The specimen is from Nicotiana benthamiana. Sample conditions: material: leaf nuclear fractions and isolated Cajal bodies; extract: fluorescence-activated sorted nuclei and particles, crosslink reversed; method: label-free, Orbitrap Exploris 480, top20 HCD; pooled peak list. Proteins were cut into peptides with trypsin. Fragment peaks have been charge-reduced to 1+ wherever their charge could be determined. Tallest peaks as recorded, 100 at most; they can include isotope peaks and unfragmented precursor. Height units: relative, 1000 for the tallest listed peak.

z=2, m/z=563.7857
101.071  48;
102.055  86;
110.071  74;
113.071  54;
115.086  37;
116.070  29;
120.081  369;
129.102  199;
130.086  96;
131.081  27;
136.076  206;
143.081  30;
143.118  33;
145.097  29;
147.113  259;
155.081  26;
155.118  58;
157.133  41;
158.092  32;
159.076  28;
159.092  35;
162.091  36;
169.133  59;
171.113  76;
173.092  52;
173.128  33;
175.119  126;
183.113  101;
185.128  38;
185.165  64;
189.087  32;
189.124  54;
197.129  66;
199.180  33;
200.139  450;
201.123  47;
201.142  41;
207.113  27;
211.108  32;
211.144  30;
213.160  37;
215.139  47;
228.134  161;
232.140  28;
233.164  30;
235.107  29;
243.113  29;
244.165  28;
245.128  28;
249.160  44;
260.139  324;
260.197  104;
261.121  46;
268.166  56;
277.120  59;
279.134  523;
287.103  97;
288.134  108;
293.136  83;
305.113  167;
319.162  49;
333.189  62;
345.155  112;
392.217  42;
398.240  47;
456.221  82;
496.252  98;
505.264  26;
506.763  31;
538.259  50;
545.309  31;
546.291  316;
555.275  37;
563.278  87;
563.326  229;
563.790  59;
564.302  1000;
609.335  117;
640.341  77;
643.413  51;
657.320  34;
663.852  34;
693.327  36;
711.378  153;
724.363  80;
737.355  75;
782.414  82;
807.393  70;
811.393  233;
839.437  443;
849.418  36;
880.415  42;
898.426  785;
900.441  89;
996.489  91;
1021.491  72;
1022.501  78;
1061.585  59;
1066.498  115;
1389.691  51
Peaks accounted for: 147.113 y(1) +K, 319.162 y(3) +GD, 456.221 y(4) +H, 640.341 y(6) +AI, 711.378 y(7) +A, 782.414 y(8) +A, 839.437 y(9) +G, 288.134 b(2) +[Delta:H(2)C(2)]-NF, 345.155 b(3) +G, 129.102 y(1)-18, 130.086 y(1)-17, 113.071 a(1), 260.139 a(2), 555.275 precursor-17^2+, 110.071 Imm-H, 120.081 Imm-F
Peptide: [Delta:H(2)C(2)]-NFGAAAIHGDK
ID confidence: tentative, 45%
Next best: something unlisted - tentative, 55%